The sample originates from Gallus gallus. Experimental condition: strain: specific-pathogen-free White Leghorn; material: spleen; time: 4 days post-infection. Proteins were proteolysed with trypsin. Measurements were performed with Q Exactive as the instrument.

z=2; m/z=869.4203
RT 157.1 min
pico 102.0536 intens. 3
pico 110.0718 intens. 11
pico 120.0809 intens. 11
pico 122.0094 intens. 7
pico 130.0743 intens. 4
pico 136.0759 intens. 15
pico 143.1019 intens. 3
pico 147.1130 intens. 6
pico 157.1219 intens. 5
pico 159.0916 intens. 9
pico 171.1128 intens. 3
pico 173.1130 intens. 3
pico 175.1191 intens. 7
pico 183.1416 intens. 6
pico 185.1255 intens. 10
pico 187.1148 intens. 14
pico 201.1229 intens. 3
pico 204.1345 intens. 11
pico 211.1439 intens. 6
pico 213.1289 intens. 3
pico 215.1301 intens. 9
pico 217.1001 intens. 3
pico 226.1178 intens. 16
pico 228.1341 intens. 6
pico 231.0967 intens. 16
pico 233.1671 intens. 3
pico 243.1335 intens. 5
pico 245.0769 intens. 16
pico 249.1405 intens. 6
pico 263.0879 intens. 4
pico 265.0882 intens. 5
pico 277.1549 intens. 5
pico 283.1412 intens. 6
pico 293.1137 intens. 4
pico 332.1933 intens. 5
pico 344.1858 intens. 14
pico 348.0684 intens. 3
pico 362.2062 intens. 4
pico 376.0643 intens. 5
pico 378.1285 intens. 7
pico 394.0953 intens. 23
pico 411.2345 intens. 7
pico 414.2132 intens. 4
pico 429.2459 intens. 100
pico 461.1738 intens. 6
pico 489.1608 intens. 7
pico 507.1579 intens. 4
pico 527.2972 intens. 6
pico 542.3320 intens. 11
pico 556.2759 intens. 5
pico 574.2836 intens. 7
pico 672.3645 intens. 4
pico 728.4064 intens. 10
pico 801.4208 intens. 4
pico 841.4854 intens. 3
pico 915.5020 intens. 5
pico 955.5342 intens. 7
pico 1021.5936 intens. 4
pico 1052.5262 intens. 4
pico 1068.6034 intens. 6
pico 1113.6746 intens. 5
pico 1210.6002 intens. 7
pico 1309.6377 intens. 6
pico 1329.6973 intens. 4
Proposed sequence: EDC[Methylthio]LYLNIWIPQGK (99%)
Mods: methylthio (MMTS) blocking on C3
Elemental formula: C79H120N18O22S2
Calculated mass: 1736.8266 Da
Precursor mass error: -0.3 ppm
Share of listed intensity explained: 43%
Bonds covered: 10 of 13
Precursor neutral mass: 1736.826 Da
Explained peaks: 102.0536 [a(1)], 136.0759 [immonium Y], 147.1130 [y(1)], 159.0916 [immonium W], 204.1345 [y(2)], 245.0769 [b(2)], 283.1412 [internal PQG], 332.1933 [y(3)], 376.0643 [b(3)-H2O], 411.2345 [y(4)-H2O], 414.2132 [internal NIW], 429.2459 [y(4)], 507.1579 [b(4)], 527.2972 [internal LNIW], 542.3320 [y(5)], 728.4064 [y(6)], 841.4854 [y(7)], 955.5342 [y(8)]